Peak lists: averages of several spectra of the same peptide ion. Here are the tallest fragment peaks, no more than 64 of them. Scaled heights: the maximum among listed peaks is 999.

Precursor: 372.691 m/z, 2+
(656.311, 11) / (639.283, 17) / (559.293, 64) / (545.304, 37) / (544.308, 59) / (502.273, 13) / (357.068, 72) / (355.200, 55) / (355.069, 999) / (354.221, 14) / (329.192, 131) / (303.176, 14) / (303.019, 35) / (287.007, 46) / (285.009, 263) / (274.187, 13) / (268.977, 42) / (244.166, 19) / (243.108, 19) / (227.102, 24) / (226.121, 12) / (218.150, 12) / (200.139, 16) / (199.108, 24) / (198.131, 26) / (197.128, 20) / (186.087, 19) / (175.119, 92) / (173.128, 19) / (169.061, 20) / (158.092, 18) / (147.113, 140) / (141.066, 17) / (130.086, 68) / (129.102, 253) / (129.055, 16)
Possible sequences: {"ANGQAQR": "strong, 90%"}
Chemical formula: C28H49N13O11; Calculated mass: 743.3674 Da; Explained intensity: 10%; Cleavages seen: 4 of 6; Source protein: Modulator of FtsH protease HflK (hflK, P0ABC7); Residues: 279-285; Species: Escherichia coli; Order not fixed by the main ion series: A1-N2, Q4-A5
Fragment matches:
mz,ion
175.119,y1
559.293,y5
169.061,b2-NH3
186.087,b2
243.108,b3
158.092,a2
303.176,y2
502.273,y4
656.311,y6-NH3

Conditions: The sample comes from Escherichia coli. Fragmented by HCD.